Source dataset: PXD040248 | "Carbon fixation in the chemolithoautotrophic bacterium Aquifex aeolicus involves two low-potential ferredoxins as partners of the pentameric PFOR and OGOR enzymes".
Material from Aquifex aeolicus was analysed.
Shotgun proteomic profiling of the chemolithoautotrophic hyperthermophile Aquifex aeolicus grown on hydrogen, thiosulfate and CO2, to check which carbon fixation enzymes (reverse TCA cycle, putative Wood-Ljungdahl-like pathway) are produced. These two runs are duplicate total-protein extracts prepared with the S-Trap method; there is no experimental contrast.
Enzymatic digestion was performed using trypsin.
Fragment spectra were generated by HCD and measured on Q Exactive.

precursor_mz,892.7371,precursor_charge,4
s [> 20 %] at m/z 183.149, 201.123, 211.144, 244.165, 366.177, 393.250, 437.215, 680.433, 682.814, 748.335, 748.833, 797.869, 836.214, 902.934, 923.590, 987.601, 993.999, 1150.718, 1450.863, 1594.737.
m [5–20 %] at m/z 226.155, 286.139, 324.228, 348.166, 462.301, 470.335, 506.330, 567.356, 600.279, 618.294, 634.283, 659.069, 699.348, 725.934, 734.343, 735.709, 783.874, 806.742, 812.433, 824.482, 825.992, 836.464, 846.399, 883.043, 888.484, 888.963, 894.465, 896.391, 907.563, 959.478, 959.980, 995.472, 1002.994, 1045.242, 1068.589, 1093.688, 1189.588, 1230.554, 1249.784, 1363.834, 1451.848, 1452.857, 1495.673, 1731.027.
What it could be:
  DIHAYVIGGHGDEMVPLISISNVGGIPLKDLLPK: 98%
Modifications: none | Calculated mass: 3566.9171 Da | Error: +0.6 ppm | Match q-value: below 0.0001 | Protein: Malate dehydrogenase 1 (mdh1, O67655) | Residues: 181-214 | Protein's organism: Aquifex aeolicus | Neutral mass: 3566.919 Da
Fragment matches: 244.17 is y2; 470.34 is y4; 923.59 is y8; 462.30 is y8^2; 1093.69 is y10; 1150.72 is y11; 1249.78 is y12; 1363.83 is y13; 1450.86 is y14; 725.93 is y14^2; 825.99 is y16^2; 987.60 is y19^2; 366.18 is b3; 437.22 is b4; 600.28 is b5; 699.35 is b6; 812.43 is b7; 618.29 is b12^2; 682.81 is b13^2; 1495.67 is b14; 748.34 is b14^2; 1594.74 is b15; 797.87 is b15^2; 846.40 is b16^2; 902.93 is b17^2; 959.48 is b18^2; 1002.99 is b19^2; 735.71 is b21^3; 806.74 is b23^3; 226.16 is y2-H2O; 567.36 is y5-H2O; 348.17 is b3-H2O; 994.00 is b19-H2O^2; 201.12 is a2; 888.48 is precursor-NH3^4; 183.15 is int(PL-CO); 211.14 is int(PL); 324.23 is int(PLI); 680.43 is int(PLKDLL); 748.83 is b14^2 isotope; 959.98 is b18^2 isotope